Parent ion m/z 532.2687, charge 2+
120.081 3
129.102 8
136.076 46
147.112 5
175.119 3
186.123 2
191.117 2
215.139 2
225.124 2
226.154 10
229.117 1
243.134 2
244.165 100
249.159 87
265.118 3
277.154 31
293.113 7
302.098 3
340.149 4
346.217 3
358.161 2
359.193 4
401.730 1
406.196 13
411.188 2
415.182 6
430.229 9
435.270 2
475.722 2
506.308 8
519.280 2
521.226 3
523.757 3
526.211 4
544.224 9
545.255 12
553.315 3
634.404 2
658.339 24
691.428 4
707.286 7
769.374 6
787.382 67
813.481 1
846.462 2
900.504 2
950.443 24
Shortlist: {"LYELDADPK": "99%"}
Mods: none; Elemental formula: C48H74N10O17; Theoretical neutral mass: 1062.5233 Da; Explained intensity: 89%; Order taken from the database: none
Fragment annotation:
120.081 3 n/a
129.102 8 y1-H2O
136.076 46 Imm-Y
147.112 5 y1
175.119 3 n/a
186.123 2 n/a
191.117 2 n/a
215.139 2 int EL-CO
225.124 2 int EL-H2O
226.154 10 y2-H2O
229.117 1 int LD
243.134 2 int EL
244.165 100 y2
249.159 87 a2
265.118 3 int YE-CO
277.154 31 b2
293.113 7 int YE
302.098 3 int DAD
340.149 4 int ELD-H2O
346.217 3 n/a
358.161 2 int ELD
359.193 4 y3
401.730 1 n/a
406.196 13 b3
411.188 2 n/a
415.182 6 int LDAD
430.229 9 y4
435.270 2 n/a
475.722 2 y8++
506.308 8 n/a
519.280 2 b4
521.226 3 int YELD
523.757 3 precursor-NH3++
526.211 4 n/a
544.224 9 n/a
545.255 12 y5
553.315 3 n/a
634.404 2 n/a
658.339 24 y6
691.428 4 n/a
707.286 7 n/a
769.374 6 y7-H2O
787.382 67 y7
813.481 1 n/a
846.462 2 n/a
900.504 2 n/a
950.443 24 y8

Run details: Experimental condition: run type: standard; material: synthetic tryptic peptide pool. Mass spectrometer: Orbitrap Fusion ETD. Fragmentation method: HCD. Sample: chemically synthesised peptides.